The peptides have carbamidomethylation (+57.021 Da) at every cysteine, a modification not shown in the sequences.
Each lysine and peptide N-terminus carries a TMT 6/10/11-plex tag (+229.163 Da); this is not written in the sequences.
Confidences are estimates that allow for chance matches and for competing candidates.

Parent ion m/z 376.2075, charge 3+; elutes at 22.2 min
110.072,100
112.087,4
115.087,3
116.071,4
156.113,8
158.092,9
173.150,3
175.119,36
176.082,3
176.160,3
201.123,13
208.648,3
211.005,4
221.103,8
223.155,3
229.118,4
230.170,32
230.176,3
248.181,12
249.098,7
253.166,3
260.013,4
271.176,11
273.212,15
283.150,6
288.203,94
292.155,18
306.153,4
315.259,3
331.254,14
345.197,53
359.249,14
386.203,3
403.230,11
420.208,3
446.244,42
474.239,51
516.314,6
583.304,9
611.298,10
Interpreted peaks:
y1+ +R: 175.12
y2+ +I: 288.20
y3+ +D: 403.23
y4+ +L: 516.31
b1+ +D: 345.20
b2+ +E: 474.24
b3+ +H: 611.30
b3++: 306.15
b5++ +LD: 420.21
y1-NH3+: 158.09
y2-NH3+: 271.18
y3-NH3+: 386.20
a2+: 446.24
a3+: 583.30
int. LD-CO: 201.12
int. LD: 229.12
immonium H: 110.07
immonium R-NH3: 112.09
tag ion: 230.17
Candidates, best first:
#1 DEHLDIR, 0.99
Mods: only the fixed ones
Calculated monoisotopic mass: 1125.5981 Da
Error: +2.3 ppm
Intensity explained: 78%
Protein's organism: Homo sapiens
Measured neutral mass: 1125.601 Da

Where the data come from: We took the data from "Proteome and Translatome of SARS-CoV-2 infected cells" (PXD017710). Origin (species): Homo sapiens. The enzyme used for digestion was trypsin. Peptides were fragmented with HCD and the spectra were recorded on Q Exactive HF.